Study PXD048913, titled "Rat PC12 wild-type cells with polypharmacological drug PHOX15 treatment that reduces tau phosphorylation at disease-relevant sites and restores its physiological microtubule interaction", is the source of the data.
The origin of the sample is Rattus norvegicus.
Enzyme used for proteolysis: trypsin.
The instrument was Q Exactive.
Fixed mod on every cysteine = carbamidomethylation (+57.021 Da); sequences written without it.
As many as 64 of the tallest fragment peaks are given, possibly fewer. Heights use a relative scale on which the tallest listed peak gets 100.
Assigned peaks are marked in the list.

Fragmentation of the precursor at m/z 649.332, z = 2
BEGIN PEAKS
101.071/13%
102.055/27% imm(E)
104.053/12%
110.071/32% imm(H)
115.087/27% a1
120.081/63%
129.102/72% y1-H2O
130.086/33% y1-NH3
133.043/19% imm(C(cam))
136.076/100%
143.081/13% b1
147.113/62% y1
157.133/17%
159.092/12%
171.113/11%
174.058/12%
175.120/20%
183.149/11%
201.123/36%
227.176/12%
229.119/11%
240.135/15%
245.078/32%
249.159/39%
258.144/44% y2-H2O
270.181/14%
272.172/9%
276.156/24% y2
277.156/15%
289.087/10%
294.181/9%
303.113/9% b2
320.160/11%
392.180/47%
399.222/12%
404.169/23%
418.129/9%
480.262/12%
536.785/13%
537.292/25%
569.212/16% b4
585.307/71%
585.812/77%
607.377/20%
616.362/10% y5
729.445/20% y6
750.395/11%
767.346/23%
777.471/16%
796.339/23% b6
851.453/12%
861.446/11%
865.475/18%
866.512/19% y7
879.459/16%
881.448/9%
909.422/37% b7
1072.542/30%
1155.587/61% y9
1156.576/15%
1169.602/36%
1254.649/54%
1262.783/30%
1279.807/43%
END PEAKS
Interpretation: (+43.01)-VCEHLNLLEK
Est. probability: 85%
Also possible: none found
Modifications: carbamylation on the N-terminus
Formula: C55H92N16O18S
Share of listed intensity explained: 33%
Bond coverage: 9 of 9
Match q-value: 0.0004
Residues whose order the peaks leave open: none